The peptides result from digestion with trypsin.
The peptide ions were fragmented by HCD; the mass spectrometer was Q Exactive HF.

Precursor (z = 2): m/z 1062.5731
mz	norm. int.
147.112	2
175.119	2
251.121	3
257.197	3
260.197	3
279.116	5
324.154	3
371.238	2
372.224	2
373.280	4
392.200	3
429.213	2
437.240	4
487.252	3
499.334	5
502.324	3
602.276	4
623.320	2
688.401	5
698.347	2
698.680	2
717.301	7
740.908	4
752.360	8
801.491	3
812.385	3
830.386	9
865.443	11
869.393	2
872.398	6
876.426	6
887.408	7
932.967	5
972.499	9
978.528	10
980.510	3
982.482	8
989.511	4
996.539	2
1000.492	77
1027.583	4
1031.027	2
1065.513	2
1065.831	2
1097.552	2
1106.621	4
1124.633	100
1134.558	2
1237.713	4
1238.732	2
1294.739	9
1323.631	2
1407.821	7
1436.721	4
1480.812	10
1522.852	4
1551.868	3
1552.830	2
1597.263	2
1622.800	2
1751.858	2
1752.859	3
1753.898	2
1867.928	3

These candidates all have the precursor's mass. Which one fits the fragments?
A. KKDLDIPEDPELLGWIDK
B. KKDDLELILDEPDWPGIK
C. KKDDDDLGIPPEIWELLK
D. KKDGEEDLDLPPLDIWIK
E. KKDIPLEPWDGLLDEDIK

Final answer: C, KKDDDDLGIPPEIWELLK. b and y ions matched to peaks: 5 for A, 8 for B, 29 for C, 7 for D and 7 for E.

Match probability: 90%
Identified fragments: 147.112 [y1]; 257.197 [b2]; 260.197 [y2]; 324.154 [int(PPE)]; 372.224 [b3]; 373.280 [y3]; 429.213 [int(EIW)]; 437.240 [int(IPPE)]; 487.252 [b4]; 502.324 [y4]; 602.276 [b5]; 623.320 [int(PPEIW)]; 688.401 [y5]; 717.301 [b6]; 752.360 [int(PPEIWE)]; 801.491 [y6]; 830.386 [b7]; 869.393 [b8-H2O]; 876.426 [b15²⁺]; 887.408 [b8]; 932.967 [b16²⁺]; 972.499 [a9]; 980.510 [b17-H2O²⁺]; 982.482 [b9-H2O]; 989.511 [b17²⁺]; 1000.492 [b9]; 1027.583 [y8]; 1097.552 [b10]; 1106.621 [y9-H2O]; 1124.633 [y9]; 1237.713 [y10]; 1294.739 [y11]; 1323.631 [b12]; 1407.821 [y12]; 1436.721 [b13]; 1522.852 [y13]; 1622.800 [b14]; 1751.858 [b15]; 1752.859 [b15 M+1]; 1867.928 [y16]